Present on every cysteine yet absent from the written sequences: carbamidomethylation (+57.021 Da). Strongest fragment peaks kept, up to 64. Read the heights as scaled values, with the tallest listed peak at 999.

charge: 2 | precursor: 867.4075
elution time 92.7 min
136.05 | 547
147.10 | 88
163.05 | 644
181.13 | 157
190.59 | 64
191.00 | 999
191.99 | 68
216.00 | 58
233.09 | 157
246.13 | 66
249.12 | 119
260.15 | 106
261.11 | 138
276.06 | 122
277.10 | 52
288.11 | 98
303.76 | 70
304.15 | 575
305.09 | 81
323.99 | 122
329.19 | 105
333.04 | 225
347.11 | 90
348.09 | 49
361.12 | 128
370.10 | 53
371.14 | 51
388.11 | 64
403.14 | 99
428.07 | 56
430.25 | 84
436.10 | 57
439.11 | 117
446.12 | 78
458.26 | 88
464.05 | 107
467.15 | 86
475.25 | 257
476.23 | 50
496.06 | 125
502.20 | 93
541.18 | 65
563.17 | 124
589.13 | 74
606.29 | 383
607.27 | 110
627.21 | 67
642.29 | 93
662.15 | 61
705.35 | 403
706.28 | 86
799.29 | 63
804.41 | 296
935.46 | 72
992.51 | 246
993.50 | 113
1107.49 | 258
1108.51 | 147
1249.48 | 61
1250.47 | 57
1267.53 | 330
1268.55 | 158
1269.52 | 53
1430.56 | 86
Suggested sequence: [+43.0058]-FLYCDGMVVMNTLK, probability 90%
Chemical formula: C76H120N18O22S3; Intensity explained: 68%; Neutral mass: 1732.800 Da; Residues the ladder does not order: none
Labelled peaks: 147.10 -> y(1) | 260.15 -> y(2) | 361.12 -> y(3) | 475.25 -> y(4) | 606.29 -> y(5) | 705.35 -> y(6) | 804.41 -> y(7) | 935.46 -> y(8) | 992.51 -> y(9) | 1107.49 -> y(10) | 1267.53 -> y(11) | 1430.56 -> y(12) | 191.00 -> b(1) | 304.15 -> b(2) | 467.15 -> b(3) | 627.21 -> b(4) | 799.29 -> b(6) | 458.26 -> y(4)-NH3 | 1249.48 -> y(11)-H2O | 163.05 -> a(1) | 276.06 -> a(2) | 439.11 -> a(3) | 136.05 -> Imm-Y | 476.23 -> y(4) 13C | 607.27 -> y(5) 13C | 706.28 -> y(6) 13C | 993.50 -> y(9) 13C | 1108.51 -> y(10) 13C | 1268.55 -> y(11) 13C

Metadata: The protease here was trypsin. The experiment used HCD for fragmentation. The fragment scans are low resolution (about ±0.5 m/z).